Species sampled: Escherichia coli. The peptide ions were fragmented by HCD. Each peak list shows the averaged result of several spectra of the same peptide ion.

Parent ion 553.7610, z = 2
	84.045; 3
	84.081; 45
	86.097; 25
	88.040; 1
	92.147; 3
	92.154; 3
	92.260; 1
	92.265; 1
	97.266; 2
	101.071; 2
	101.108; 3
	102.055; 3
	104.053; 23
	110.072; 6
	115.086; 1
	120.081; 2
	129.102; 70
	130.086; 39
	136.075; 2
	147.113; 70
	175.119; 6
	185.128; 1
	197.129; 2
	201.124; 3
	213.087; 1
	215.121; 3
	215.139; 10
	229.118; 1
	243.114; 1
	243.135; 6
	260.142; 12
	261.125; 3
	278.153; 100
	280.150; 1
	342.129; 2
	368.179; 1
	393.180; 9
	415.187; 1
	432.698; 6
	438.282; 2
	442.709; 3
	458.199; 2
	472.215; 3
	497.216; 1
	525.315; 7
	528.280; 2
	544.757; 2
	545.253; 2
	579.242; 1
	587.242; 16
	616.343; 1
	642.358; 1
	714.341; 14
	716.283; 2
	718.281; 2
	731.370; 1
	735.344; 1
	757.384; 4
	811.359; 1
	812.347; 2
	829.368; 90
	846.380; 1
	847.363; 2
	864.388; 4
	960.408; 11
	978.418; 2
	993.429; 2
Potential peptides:
* LEERADDMK [99%]
Molecular formula: C44H75N13O18S; Theoretical neutral mass: 1105.5074 Da; Explained intensity: 87%; Protein match: Asparagine--tRNA ligase (asnS, P0A8M0); Protein positions: 278-286; Taxon: Escherichia coli; Residues whose order the peaks leave open: A5-D6
Fragment assignments: imm. E-H2O (84.045); imm. K-NH3 (84.081); imm. L/I (86.097); imm. D (88.040); imm. K (101.108); imm. E (102.055); imm. M (104.053); y1-H2O+ (129.102); y1-NH3+ (130.086); y1+ (147.113); a2+ (215.139); b2+ (243.135); y2-H2O+ (260.142); y2-NH3+ (261.125); y2+ (278.153); y6++ (368.179); y3+ (393.180); b7++ (415.187); y7++ (432.698); int RADD (458.199); int ERAD (472.215); y8++ (497.216); b4+ (528.280); prec-H2O++ (544.757); prec-NH3++ (545.253); y5+ (579.242); b6+ (714.341); y6+ (735.344); b7-H2O+ (811.359); b7-NH3+ (812.347); b7+ (829.368); y7-H2O+ (846.380); y7-NH3+ (847.363); y7+ (864.388); b8+ (960.408); y8+ (993.429)